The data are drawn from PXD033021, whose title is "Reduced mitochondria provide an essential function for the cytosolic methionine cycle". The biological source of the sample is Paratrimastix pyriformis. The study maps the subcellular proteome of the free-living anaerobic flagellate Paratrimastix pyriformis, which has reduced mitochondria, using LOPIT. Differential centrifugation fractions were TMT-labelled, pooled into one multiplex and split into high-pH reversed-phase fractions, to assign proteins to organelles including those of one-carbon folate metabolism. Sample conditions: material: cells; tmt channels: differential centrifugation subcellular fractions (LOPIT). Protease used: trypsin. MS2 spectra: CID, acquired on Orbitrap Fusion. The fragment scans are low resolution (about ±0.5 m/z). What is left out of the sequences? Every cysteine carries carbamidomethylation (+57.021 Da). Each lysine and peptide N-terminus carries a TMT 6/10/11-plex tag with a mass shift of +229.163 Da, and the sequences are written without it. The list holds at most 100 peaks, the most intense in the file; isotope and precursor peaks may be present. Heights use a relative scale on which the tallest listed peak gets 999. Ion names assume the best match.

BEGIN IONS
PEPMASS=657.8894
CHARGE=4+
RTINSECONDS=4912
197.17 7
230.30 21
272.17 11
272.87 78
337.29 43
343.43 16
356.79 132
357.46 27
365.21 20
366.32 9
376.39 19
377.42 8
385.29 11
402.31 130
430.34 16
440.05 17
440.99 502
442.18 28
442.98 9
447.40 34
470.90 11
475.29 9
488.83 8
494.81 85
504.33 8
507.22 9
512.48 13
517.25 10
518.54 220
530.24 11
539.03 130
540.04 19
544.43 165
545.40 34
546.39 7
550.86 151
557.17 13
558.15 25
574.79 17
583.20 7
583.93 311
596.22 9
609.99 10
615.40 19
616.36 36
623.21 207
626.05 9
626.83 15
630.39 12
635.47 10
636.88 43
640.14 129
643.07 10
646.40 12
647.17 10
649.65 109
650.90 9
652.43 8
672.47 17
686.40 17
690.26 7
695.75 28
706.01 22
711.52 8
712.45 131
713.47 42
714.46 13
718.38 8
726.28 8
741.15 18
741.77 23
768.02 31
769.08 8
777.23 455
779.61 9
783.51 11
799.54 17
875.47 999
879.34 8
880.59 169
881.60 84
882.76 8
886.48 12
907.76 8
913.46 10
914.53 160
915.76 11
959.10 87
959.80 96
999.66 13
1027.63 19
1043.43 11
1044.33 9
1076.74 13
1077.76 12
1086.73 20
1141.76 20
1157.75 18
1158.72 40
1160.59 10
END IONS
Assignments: 447.40: y2 | 544.43: y3 | 272.87: y3^2+ | 712.45: y5 | 356.79: y5^2+ | 880.59: y7 | 440.99: y7^2+ | 539.03: y9^2+ | 706.01: b10^2+ | 741.77: b11^2+ | 777.23: b12^2+ | 875.47: b14^2+ | 959.10: b16^2+ | 768.02: b12-18^2+ | 914.53: b15-18^2+ | 545.40: y3 isotope | 713.47: y5 isotope | 881.60: y7 isotope
Matches:
1. DKAPAATPAEAAPVPAPAPAK [99%]
Calculated monoisotopic mass: 2627.5255 Da | Bond coverage: 7 of 20 | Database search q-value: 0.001 | Protein's organism: Paratrimastix pyriformis | Precursor neutral mass: 2627.528 Da